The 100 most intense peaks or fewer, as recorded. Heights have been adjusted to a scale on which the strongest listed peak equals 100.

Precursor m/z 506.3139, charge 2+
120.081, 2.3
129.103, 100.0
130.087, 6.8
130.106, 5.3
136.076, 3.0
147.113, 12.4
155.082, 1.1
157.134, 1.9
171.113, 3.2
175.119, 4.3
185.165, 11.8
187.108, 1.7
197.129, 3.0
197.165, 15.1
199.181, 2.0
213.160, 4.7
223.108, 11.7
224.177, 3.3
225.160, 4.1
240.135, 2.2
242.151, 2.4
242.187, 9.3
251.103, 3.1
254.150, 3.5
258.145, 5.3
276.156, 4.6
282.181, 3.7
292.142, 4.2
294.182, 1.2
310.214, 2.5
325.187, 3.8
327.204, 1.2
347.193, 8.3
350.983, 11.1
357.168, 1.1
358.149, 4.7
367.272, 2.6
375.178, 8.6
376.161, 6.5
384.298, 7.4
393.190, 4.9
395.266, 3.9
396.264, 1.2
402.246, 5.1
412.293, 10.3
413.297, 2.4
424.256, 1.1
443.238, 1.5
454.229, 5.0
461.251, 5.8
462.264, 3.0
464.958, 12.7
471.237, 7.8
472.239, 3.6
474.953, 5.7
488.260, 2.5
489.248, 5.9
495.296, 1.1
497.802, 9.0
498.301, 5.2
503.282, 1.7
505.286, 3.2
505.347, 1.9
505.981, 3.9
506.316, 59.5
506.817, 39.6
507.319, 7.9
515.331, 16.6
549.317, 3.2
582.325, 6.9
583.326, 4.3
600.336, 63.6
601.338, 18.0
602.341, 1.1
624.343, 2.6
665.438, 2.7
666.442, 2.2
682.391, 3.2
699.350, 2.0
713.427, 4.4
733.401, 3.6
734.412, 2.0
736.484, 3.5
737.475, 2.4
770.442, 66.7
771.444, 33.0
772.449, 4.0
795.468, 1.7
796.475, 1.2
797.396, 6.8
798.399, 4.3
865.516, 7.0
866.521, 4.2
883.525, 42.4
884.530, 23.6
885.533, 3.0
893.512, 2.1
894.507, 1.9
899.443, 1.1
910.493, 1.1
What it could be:
1. KIGLPGVAEK: high
Mods: none
Molecular formula: C46H82N12O13
Calculated monoisotopic mass: 1010.6124 Da
Mass error: +0.8 ppm
Intensity explained: 72%
Backbone bonds with an ion: 8 of 9
Protein: Exosome complex component RRP46 (EXOSC5, Q9NQT4)
Measured neutral mass: 1010.613 Da
Assignments:
m/z 129.10: y1-H2O
m/z 130.09: y1-NH3
m/z 130.11: y1-H2O isotope
m/z 147.11: y1
m/z 155.08: int PG
m/z 171.11: int IG
m/z 224.18: b2-H2O
m/z 225.16: b2-NH3
m/z 242.19: b2
m/z 254.15: int PGV
m/z 258.15: y2-H2O
m/z 276.16: y2
m/z 282.18: b3-NH3
m/z 325.19: int GLPG
m/z 347.19: y3
m/z 384.30: a4
m/z 395.27: b4-NH3
m/z 412.29: b4
m/z 413.30: b4 isotope
m/z 424.26: b9-H2O^2+
m/z 454.23: int PGVAE
m/z 497.80: parent-NH3^2+
m/z 498.30: parent-NH3^2+ isotope
m/z 503.28: y5
m/z 506.32: parent^2+
m/z 506.82: parent^2+ isotope
m/z 507.32: parent^2+ 2nd isotope
m/z 582.33: y6-H2O
m/z 583.33: y6-H2O isotope
m/z 600.34: y6
m/z 601.34: y6 isotope
m/z 602.34: y6 2nd isotope
m/z 665.44: b7
m/z 666.44: b7 isotope
m/z 713.43: y7
m/z 770.44: y8
m/z 771.44: y8 isotope
m/z 772.45: y8 2nd isotope
m/z 865.52: b9
m/z 866.52: b9 isotope
m/z 883.53: y9
m/z 884.53: y9 isotope
m/z 885.53: y9 2nd isotope

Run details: The sample material stems from Homo sapiens. Fragmentation was carried out by HCD.